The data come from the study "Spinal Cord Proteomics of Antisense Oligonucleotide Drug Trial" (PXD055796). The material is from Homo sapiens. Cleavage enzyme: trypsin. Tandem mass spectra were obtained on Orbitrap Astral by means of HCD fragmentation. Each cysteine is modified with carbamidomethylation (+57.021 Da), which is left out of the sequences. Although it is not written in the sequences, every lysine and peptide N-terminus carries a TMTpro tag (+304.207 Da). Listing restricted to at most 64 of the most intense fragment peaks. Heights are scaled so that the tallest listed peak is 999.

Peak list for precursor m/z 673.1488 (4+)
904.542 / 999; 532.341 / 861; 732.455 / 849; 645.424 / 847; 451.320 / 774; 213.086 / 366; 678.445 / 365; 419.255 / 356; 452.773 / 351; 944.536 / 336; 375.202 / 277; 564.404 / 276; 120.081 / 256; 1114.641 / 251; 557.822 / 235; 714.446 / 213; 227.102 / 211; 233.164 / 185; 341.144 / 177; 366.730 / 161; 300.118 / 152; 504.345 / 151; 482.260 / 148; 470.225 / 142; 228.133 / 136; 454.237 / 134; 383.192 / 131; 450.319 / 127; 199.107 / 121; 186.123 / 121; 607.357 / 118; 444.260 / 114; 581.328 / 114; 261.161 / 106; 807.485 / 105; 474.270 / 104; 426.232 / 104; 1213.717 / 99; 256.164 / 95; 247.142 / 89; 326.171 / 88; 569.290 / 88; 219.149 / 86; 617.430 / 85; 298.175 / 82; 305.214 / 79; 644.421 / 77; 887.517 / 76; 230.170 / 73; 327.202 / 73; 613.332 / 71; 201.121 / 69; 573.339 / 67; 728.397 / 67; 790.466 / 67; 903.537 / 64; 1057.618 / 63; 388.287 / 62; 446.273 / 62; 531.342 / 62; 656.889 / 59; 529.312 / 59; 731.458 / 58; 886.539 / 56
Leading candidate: NLISPDLGVVFLNVPENLK (near certain)
Modifications: only the fixed ones; Chemical formula: C112[13C]14H207N25[15N]4O34; Calculated mass: 2688.5711 Da; Matched intensity: 84%; Backbone bonds with an ion: 13 of 18; Protein: Microtubule-associated protein 1B (MAP1B, P46821); Order taken from the database: P5-D6, V10-V14
Fragment ions:
| m/z | ion |
|---|---|
| 451.320 | y1 |
| 564.404 | y2 |
| 678.445 | y3 |
| 807.485 | y4 |
| 904.542 | y5 |
| 452.773 | y5++ |
| 419.255 | b1 |
| 532.341 | b2 |
| 645.424 | b3 |
| 732.455 | b4 |
| 944.536 | b6 |
| 1057.618 | b7 |
| 1114.641 | b8 |
| 1213.717 | b9 |
| 790.466 | y4-NH3 |
| 887.517 | y5-NH3 |
| 444.260 | y5-NH3++ |
| 607.357 | y8-NH3++ |
| 714.446 | b4-H2O |
| 504.345 | a2 |
| 617.430 | a3 |
| 199.107 | PE-CO internal |
| 201.121 | IS internal |
| 213.086 | PD internal |
| 219.149 | VF-CO internal |
| 227.102 | PE internal |
| 228.133 | LN internal |
| 233.164 | FL-CO internal |
| 247.142 | VF internal |
| 256.164 | GVV internal |
| 261.161 | FL internal |
| 298.175 | ISP internal |
| 300.118 | SPD internal |
| 326.171 | PDL internal |
| 327.202 | LNV internal |
| 341.144 | PEN internal |
| 375.202 | FLN internal |
| 383.192 | PDLG internal |
| 474.270 | VFLN internal |
| 482.260 | PDLGV internal |
| 581.328 | PDLGVV internal |
| 120.081 | immonium F |
| 305.214 | cleaved tag |